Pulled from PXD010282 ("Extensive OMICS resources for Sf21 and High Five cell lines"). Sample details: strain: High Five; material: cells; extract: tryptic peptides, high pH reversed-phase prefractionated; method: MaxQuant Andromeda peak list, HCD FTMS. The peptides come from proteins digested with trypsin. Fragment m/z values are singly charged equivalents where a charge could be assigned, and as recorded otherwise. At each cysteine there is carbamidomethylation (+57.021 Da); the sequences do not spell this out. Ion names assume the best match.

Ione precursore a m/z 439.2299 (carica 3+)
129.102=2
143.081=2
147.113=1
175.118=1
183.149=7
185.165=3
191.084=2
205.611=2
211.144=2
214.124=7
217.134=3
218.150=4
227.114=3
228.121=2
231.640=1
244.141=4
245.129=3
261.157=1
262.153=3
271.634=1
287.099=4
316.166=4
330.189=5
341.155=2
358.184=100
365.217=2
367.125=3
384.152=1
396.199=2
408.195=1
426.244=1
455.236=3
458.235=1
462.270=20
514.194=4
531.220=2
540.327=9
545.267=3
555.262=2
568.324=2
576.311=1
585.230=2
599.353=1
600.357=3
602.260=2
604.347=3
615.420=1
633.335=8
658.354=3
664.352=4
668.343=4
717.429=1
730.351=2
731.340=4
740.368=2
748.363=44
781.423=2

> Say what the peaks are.
| m/z | ion |
|---|---|
| 147.113 | y_1 |
| 218.150 | y_2 |
| 365.217 | y_3 |
| 462.270 | y_4 |
| 231.640 | y_4^2 |
| 576.311 | y_5 |
| 633.335 | y_6 |
| 748.363 | y_7 |
| 244.141 | b_2 |
| 358.184 | b_3 |
| 455.236 | b_4 |
| 228.121 | b_4^2 |
| 568.324 | b_5 |
| 740.368 | b_7 |
| 129.102 | y_1-H2O |
| 731.340 | y_7-NH3 |
| 227.114 | b_2-NH3 |
| 341.155 | b_3-NH3 |
| 330.189 | a_3 |
| 540.327 | a_5 |
| 183.149 | internal PL-CO |
| 211.144 | internal PL |
| 217.134 | internal PF-CO |
| 245.129 | internal PF |
| 287.099 | internal N(+0.98)GN |
| 316.166 | internal PFA |
| 384.152 | internal N(+0.98)GNP |

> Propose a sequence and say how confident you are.
SRNPLN(+0.98)GNPFAK
Match probability: 0.99

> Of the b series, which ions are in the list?
b2, b3, b4, b5 and b7.